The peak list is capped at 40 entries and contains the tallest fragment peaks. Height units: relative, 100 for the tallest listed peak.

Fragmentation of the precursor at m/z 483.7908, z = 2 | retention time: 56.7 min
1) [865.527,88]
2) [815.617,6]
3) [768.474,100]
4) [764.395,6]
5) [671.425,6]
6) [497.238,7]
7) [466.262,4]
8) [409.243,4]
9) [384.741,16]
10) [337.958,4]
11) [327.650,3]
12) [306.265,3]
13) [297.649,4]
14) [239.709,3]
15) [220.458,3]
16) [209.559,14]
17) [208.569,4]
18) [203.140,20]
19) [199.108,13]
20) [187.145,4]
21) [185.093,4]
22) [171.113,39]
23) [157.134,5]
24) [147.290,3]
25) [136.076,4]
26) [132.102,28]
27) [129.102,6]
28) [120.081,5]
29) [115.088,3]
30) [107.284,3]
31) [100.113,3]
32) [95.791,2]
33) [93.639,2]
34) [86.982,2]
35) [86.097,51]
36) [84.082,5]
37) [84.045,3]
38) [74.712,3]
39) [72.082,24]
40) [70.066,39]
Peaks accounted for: 132.10: y1 +L | 203.14: y2 +A | 671.43: y6 | 768.47: y7 +P | 384.74: y7++ | 865.53: y8 +P | 199.11: b2 +TP | 409.24: b8-H2O++ | 171.11: a2 | 70.07: immonium P | 84.05: immonium Q-NH3 | 86.10: immonium L/I
Ranking:
  TPPAQRLAL 0.99
PTMs: none
Formula: C43H75N13O12
Theoretical neutral mass: 965.5658 Da
Error: +1.3 ppm
Matched intensity: 75%
Bonds covered: 5 of 8
Protein match: Cyanocobalamin reductase / alkylcobalamin dealkylase (MMACHC, Q9Y4U1)
Residues: 225-233
Organism: Homo sapiens
Observed mass: 965.567 Da

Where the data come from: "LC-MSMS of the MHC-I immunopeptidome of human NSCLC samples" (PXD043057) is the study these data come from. Sample species: Homo sapiens. The analysis was done without digesting the sample with a protease. Acquisition was done on orbitrap.